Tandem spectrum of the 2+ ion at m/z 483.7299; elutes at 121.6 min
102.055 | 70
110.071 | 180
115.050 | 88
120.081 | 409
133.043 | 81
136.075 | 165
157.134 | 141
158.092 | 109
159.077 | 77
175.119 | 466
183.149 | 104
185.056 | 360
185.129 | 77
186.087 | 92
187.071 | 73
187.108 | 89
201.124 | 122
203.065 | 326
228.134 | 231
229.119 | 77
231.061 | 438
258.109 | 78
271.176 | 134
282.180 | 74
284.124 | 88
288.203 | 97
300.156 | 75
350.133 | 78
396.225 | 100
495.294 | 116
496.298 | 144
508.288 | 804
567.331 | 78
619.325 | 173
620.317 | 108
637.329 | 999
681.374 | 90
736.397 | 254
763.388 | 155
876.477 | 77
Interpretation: DDVEGYLR
Assignment confidence: 99%
Elemental formula: C41H63N11O16 | Theoretical neutral mass: 965.4454 Da | Precursor mass error: -0.2 ppm | Explained intensity: 60% | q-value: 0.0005 | From protein: 30S ribosomal protein S1 (rpsA, Q1LQG8) | Position in protein: 477-484 | Specificity: one end was not made by the enzyme | Order taken from the database: G5-Y6
What each peak is: y1 = 175.119, y2 = 288.203, y4 = 508.288, y5 = 637.329, y6 = 736.397, b2 = 231.061, y1-NH3 = 158.092, y2-NH3 = 271.176, y5-H2O = 619.325, a2 = 203.065, int(EG-CO) = 159.077, int(EG) = 187.071, int(VE-CO) = 201.124, int(VE) = 229.119, int(EGY) = 350.133, imm(E) = 102.055, imm(Y) = 136.075

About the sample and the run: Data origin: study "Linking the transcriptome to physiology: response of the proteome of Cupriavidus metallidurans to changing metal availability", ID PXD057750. Source organism: Cupriavidus metallidurans CH34. Recorded for this sample: medium: Tris-buffered mineral salt medium with sodium gluconate. For digestion, trypsin was used. Mass spectrometer: Orbitrap Exploris 480. Fragmentation method: HCD.